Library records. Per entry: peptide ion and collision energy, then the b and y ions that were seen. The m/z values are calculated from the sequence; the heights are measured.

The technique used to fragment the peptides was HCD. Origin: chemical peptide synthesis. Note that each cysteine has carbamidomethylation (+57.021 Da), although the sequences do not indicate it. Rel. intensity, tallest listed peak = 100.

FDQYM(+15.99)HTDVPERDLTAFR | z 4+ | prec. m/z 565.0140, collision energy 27
(1054.39 1) [b8]
(933.94 4) [y15++]
(852.41 3) [y14++]
(778.89 11) [y13++]
(722.38 2) [y6]
(710.36 13) [y12++]
(703.99 100) [y17+++]
(665.65 43) [y16+++]
(659.84 13) [y11++]
(622.96 36) [y15+++]
(607.36 2) [y5]
(602.33 33) [y10++]
(577.23 1) [b9++]
(568.61 13) [y14+++]
(552.79 28) [y9++]
(527.70 5) [b8++]
(519.60 5) [y13+++]
(494.27 11) [y4]
(470.19 1) [b7++]
(439.75 2) [y7++]
(419.66 1) [b6++]
(391.16 5) [b3]
(368.86 3) [y9+++]
(263.10 22) [b2]
(175.12 4) [y1]

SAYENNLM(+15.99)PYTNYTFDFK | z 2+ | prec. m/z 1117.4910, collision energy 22
(1940.80 2) [b16]
(1912.84 1) [y15]
(1825.77 1) [b15]
(1783.80 2) [y14]
(1678.71 1) [b14]
(1669.76 4) [y13]
(1577.66 3) [b13]
(1555.71 6) [y12]
(1442.63 27) [y11]
(1414.59 1) [b12]
(1300.55 2) [b11]
(1295.59 100) [y10]
(1199.50 5) [b10]
(1198.54 2) [y9]
(1073.97 1) [y17++]
(1038.46 8) [y16++]
(1035.48 11) [y8]
(956.92 5) [y15++]
(939.39 39) [b8]
(934.43 9) [y7]
(892.40 5) [y14++]
(820.39 8) [y6]
(792.35 22) [b7]
(778.36 1) [y12++]
(721.82 1) [y11++]
(679.27 8) [b6]
(657.32 15) [y5]
(648.30 1) [y10++]
(565.23 6) [b5]
(556.28 10) [y4]
(451.18 6) [b4]
(409.21 15) [y3]
(322.14 4) [b3]
(294.18 15) [y2]
(159.08 1) [b2]
(147.11 5) [y1]

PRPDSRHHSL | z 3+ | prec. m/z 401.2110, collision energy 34
(709.37 11) [b6]
(492.25 15) [b8++]
(466.24 75) [b4]
(423.72 28) [b7++]
(368.70 15) [y6++]
(356.19 6) [y3]
(355.19 21) [b6++]
(254.16 28) [b2]
(219.13 14) [y2]
(132.10 51) [y1]
(110.07 100) [Imm-H]

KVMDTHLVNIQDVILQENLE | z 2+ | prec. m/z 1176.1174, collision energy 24
(1394.71 5) [b12]
(1279.68 5) [b11]
(1151.62 10) [b10]
(1102.59 100) [b19++]
(1072.55 5) [y9]
(1046.05 46) [b18++]
(1038.54 9) [b9]
(989.03 33) [b17++]
(957.53 3) [y8]
(924.51 45) [b16++]
(924.50 45) [b8]
(860.48 13) [b15++]
(858.46 9) [y7]
(825.43 9) [b7]
(803.93 12) [b14++]
(747.39 6) [b13++]
(745.37 20) [y6]
(712.34 5) [b6]
(632.29 20) [y5]
(504.23 7) [y4]
(474.24 14) [b4]
(261.14 4) [y2]

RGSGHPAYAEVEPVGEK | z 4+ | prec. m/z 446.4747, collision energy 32
(1026.48 6) [b10]
(897.43 2) [b9]
(826.40 2) [b8]
(757.41 2) [y7]
(663.33 10) [b7]
(658.34 4) [y6]
(627.80 2) [b12++]
(592.30 1) [b6]
(563.28 8) [b11++]
(529.30 69) [y5]
(513.74 100) [b10++]
(495.24 49) [b5]
(484.24 1) [b14+++]
(449.22 67) [b9++]
(432.25 20) [y4]
(413.70 63) [b8++]
(379.21 1) [y7++]
(358.18 2) [b4]
(333.18 45) [y3]
(332.17 66) [b7++]
(296.65 9) [b6++]
(276.16 3) [y2]
(265.15 25) [y5++]
(248.12 6) [b5++]
(147.11 15) [y1]

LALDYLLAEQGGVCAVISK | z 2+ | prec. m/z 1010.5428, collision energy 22
(1786.94 18) [b17]
(1673.86 16) [b16]
(1444.78 34) [y14]
(1343.72 35) [b13]
(1331.70 67) [y13]
(1244.65 14) [b12]
(1218.61 100) [y12]
(1147.58 79) [y11]
(1130.61 18) [b10]
(1018.53 52) [y10]
(890.48 70) [y9]
(873.51 33) [b8]
(833.45 20) [y8]
(802.47 66) [b7]
(689.39 56) [b6]
(677.37 20) [y6]
(576.30 45) [b5]
(446.30 12) [y4]
(347.23 60) [y3]
(234.14 65) [y2]
(147.11 12) [y1]

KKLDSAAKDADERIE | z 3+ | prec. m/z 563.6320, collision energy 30
(1046.51 4) [y9]
(975.47 7) [y8]
(847.38 52) [y7]
(842.51 2) [b8]
(780.90 88) [y14++]
(732.35 29) [y6]
(716.85 100) [y13++]
(714.41 25) [b7]
(661.32 21) [y5]
(660.31 18) [y12++]
(643.38 4) [b6]
(602.79 32) [y11++]
(572.30 31) [b11++]
(559.28 3) [y10++]
(546.29 47) [y4]
(523.76 11) [y9++]
(514.79 9) [b10++]
(488.24 19) [y8++]
(485.31 11) [b4]
(479.27 19) [b9++]
(421.76 16) [b8++]
(417.25 6) [y3]
(370.28 4) [b3]
(261.14 3) [y2]
(257.20 11) [b2]
(148.06 18) [y1]
(129.10 84) [b2++]